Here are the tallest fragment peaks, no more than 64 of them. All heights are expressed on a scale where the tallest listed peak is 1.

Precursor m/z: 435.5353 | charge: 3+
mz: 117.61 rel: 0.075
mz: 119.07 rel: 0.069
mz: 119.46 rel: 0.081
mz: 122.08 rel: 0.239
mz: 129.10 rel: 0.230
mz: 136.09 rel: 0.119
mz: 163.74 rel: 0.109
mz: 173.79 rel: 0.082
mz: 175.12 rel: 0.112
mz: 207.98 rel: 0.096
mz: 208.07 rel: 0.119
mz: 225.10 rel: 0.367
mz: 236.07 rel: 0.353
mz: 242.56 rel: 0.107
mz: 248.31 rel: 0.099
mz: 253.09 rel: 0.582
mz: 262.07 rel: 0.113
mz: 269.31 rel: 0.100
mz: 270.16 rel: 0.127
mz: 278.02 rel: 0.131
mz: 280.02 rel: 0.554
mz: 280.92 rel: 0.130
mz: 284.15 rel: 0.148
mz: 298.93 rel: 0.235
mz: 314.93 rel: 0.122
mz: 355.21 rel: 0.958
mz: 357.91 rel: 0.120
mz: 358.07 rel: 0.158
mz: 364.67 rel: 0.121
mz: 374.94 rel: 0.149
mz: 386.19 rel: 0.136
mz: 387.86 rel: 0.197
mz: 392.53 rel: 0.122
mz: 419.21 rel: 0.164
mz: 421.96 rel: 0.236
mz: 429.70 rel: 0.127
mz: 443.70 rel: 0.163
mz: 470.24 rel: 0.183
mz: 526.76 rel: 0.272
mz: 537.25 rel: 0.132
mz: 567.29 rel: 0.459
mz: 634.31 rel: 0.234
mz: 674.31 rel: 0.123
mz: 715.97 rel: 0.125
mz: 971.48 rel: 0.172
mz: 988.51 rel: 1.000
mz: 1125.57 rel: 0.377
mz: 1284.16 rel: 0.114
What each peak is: y(1) (175.12); a(2) (225.10); b(2) (253.09); y(3)-64 (355.21); b(7)^2+ (386.19); y(3) (419.21); b(8)^2+ (443.70); y(4)-64 (470.24); y(9)^2+ (526.76); b(5) (537.25); y(5)-64 (567.29); b(6) (674.31); y(9)-64 (988.51); y(10)-64 (1125.57)
Rank 1: DHGARHPDM(+15.99)PR (99%)
Molecular formula: C52H81N21O17S | Calculated mass: 1303.5840 Da | Share of listed intensity explained: 49% | Source protein: T-complex protein 1 subunit zeta (cct-6, P46550) | Location: 213-223 | Organism: Caenorhabditis elegans | Observed mass: 1303.584 Da | Peptide ends: one end was not made by the enzyme | Residues the ladder does not order: D1-H2, G3-R5, M9-P10

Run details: The sample material stems from Caenorhabditis elegans. Recorded for this sample: strain: syp-4::ha(ie29); gfp::cosa-1(meIs8); genotype: HA-tagged SYP-4, GFP-tagged COSA-1; material: meiotic nuclei from germline; time: young adult (48 hours after L1); medium: peptone-enriched nematode growth medium with E. coli OP50; treatment: bait: anti-HA antibody (SYP-4::HA); extract: anti-HA immunoprecipitation, in-gel digestion. Peptides were generated by digestion with chymotrypsin.